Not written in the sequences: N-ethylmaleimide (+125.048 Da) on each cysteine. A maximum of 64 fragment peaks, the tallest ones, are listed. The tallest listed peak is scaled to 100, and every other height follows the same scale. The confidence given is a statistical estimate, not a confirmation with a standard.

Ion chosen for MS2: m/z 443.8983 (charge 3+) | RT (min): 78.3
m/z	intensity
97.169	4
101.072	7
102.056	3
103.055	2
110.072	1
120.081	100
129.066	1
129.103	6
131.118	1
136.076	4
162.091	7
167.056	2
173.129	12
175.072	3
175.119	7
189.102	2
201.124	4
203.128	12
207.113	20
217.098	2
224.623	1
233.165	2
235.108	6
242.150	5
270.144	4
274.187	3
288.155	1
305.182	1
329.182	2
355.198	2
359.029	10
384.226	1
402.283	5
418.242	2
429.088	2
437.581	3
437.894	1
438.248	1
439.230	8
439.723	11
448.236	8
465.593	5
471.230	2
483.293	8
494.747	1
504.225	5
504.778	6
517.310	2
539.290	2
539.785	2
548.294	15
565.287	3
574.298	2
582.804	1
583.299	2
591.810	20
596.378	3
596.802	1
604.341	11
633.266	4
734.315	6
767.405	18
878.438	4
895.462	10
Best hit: FSSLQYSDKVR [near certain]
PTMs: none; Molecular formula: C59H92N16O19; Monoisotopic mass: 1328.6725 Da; Error: +0.5 ppm; Explained intensity: 75%; Protein's organism: Drosophila melanogaster; Observed mass: 1328.673 Da; Order taken from the database: none
Ions assigned: y1 (175.119) | y2 (274.187) | y3 (402.283) | y4 (517.310) | y5 (604.341) | y6 (767.405) | y7 (895.462) | y7²⁺ (448.236) | y8²⁺ (504.778) | y9²⁺ (548.294) | y10²⁺ (591.810) | b2 (235.108) | y7-NH3 (878.438) | y7-H2O²⁺ (439.230) | y7-NH3²⁺ (439.723) | y9-H2O²⁺ (539.290) | y9-NH3²⁺ (539.785) | y10-H2O²⁺ (582.804) | y10-NH3²⁺ (583.299) | b2-H2O (217.098) | a2 (207.113) | precursor-H2O³⁺ (437.894) | int(SL-CO) (173.129) | int(SS) (175.072) | int(SL) (201.124) | int(LQ) (242.150) | int(SSL-H2O) (270.144) | int(SSL) (288.155) | int(SLQ) (329.182) | imm Q (101.072) | imm F (120.081) | imm Y (136.076)

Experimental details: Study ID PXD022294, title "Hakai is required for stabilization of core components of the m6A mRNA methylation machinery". Biological source: Drosophila melanogaster. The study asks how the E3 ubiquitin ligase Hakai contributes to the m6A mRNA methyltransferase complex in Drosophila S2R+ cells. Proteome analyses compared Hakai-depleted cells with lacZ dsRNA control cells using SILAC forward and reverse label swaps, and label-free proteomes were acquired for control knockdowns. The digest was prepared with trypsin. The measurements used Q Exactive Plus as the mass spectrometer and HCD for fragmentation.